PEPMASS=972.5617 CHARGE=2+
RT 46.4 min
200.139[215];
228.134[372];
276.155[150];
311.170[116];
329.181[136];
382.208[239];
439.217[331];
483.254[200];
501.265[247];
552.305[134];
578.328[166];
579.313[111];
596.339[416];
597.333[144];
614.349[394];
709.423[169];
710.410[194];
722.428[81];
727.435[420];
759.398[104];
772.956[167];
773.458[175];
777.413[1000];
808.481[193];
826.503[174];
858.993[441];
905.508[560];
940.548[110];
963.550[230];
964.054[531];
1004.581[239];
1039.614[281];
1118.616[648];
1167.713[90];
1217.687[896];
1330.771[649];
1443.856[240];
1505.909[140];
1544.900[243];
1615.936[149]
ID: NLTATLIVNVKPQIYEK (99%)
Chemical formula: C89H150N22O26
Monoisotopic mass: 1943.1092 Da
Bonds covered: 13 of 16
Observed mass: 1943.109 Da
Residues whose order the peaks leave open: N1-L2, P12-Q13, E16-K17
Explained peaks: [(200.139, "a(2)"), (228.134, "b(2)"), (276.155, "y(2)"), (311.170, "b(3)-H2O"), (329.181, "b(3)"), (382.208, "b(4)-H2O"), (439.217, "y(3)"), (483.254, "b(5)-H2O"), (501.265, "b(5)"), (552.305, "y(4)"), (596.339, "b(6)-H2O"), (614.349, "b(6)"), (709.423, "b(7)-H2O"), (710.410, "b(7)-NH3"), (722.428, "y(12)^2+"), (727.435, "b(7)"), (759.398, "y(6)-H2O"), (772.956, "y(13)^2+"), (773.458, "y(13)^2+ isotope"), (777.413, "y(6)"), (808.481, "y(14)^2+"), (826.503, "b(8)"), (858.993, "y(15)^2+"), (905.508, "y(7)"), (940.548, "b(9)"), (963.550, "parent-H2O^2+"), (964.054, "parent-NH3^2+"), (1004.581, "y(8)"), (1039.614, "b(10)"), (1118.616, "y(9)"), (1167.713, "b(11)"), (1217.687, "y(10)"), (1330.771, "y(11)"), (1443.856, "y(12)"), (1505.909, "b(14)"), (1544.900, "y(13)"), (1615.936, "y(14)")]

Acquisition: Sample details: run type: standard. Note that fragmentation was by HCD. The peptides are synthetic standards.